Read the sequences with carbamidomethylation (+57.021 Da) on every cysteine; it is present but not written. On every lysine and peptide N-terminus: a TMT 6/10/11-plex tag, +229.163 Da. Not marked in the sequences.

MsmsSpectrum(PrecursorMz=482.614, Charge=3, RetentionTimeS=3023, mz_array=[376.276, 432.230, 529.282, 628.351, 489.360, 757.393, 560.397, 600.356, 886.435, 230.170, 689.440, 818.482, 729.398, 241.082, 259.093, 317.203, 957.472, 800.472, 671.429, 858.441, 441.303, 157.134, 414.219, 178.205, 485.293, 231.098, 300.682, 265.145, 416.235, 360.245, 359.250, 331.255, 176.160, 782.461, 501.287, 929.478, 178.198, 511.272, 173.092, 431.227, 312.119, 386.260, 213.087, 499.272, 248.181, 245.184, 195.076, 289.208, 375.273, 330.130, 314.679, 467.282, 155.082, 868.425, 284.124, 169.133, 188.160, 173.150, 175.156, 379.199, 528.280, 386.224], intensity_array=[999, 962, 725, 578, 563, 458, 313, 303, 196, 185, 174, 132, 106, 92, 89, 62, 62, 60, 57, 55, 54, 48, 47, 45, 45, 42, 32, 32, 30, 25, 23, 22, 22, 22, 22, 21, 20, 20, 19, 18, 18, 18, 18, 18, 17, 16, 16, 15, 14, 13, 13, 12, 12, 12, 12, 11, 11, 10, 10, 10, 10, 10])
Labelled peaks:
376.28,y(1) +K
489.36,y(2) +I
245.18,y(2) 2+
560.40,y(3) +A
689.44,y(4) +E
818.48,y(5) +E
317.20,b(1) +S
432.23,b(2) +D
529.28,b(3) +P
628.35,b(4) +V
757.39,b(5) +E
886.44,b(6) +E
957.47,b(7) +A
359.25,y(1)-NH3
671.43,y(4)-H2O
800.47,y(5)-H2O
414.22,b(2)-H2O
511.27,b(3)-H2O
868.43,b(6)-H2O
289.21,a(1)
501.29,a(3)
600.36,a(4)
729.40,a(5)
858.44,a(6)
929.48,a(7)
213.09,int. DP
231.10,int. EE-CO
241.08,int. EE-H2O
259.09,int. EE
312.12,int. EEA-H2O
330.13,int. EEA
230.17,intact tag
Candidates:
1. SDPVEEAIK [99%]
Mods: only the fixed ones
Monoisotopic mass: 1444.8179 Da
Cleavages seen: 8 of 8
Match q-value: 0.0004
Precursor neutral mass: 1444.820 Da

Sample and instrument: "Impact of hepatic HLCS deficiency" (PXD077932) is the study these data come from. The sample comes from Mus musculus. Experimental condition: run type: fraction series; material: liver; genotype: Hlcs floxed; time: 24 h fasted; tmt mix: eGFP-injected control and iCre-injected Hlcs liver knockout; fraction: 23. The enzyme used for digestion was trypsin. Precursors were fragmented using HCD; instrument: Orbitrap Fusion Lumos.